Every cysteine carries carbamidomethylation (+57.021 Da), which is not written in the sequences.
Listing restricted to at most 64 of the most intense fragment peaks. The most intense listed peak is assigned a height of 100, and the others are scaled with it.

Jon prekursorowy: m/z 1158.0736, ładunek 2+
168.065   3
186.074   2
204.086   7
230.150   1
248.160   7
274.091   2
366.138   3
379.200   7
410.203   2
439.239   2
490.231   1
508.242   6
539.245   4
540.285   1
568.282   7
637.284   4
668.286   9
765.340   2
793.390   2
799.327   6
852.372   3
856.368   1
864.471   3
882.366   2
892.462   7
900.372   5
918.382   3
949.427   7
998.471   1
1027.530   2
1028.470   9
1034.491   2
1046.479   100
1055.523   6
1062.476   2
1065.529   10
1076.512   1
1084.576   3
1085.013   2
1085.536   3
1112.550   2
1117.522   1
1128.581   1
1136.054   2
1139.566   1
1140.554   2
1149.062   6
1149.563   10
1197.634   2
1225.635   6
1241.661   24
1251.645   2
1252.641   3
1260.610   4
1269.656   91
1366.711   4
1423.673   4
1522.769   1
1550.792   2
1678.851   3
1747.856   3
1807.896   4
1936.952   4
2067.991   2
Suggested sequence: GQPREPQVYTLPPSQEEMTK (prob. 0.99)
Molecular formula: C100H159N27O34S
Monoisotopic mass: 2314.1263 Da
Mass error: +2.7 ppm
Explained intensity: 86%
Cleavages seen: 15 of 19
Protein's organism: Homo sapiens
Measured neutral mass: 2314.133 Da
Order not fixed by the main ion series: G1-Q2, P3-R4, P6-Q7, T10-L11
Peak assignments:
230.15 y2-H2O
248.16 y2
379.20 y3
410.20 internal PPSQ
439.24 b4
490.23 y4-H2O
508.24 y4
539.25 internal PPSQE
540.29 a5
568.28 b5
637.28 y5
668.29 internal PPSQEE
765.34 y6
793.39 b7
852.37 y7
864.47 a8
892.46 b8
949.43 y8
1027.53 a9
1028.47 y9-H2O
1034.49 b18++
1046.48 y9
1055.52 b9
1065.53 y18++
1085.01 b19++
1149.06 prec-H2O++
1149.56 prec-NH3++
1241.66 a11
1251.65 b11-H2O
1252.64 b11-H2O iso1
1260.61 y11
1269.66 b11
1366.71 b12
1423.67 y12
1550.79 b14
1678.85 b15
1747.86 y15
1807.90 b16
1936.95 b17
2067.99 b18

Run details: The analysed material came from Homo sapiens. The peptides come from proteins digested with trypsin. Ions fragmented via HCD.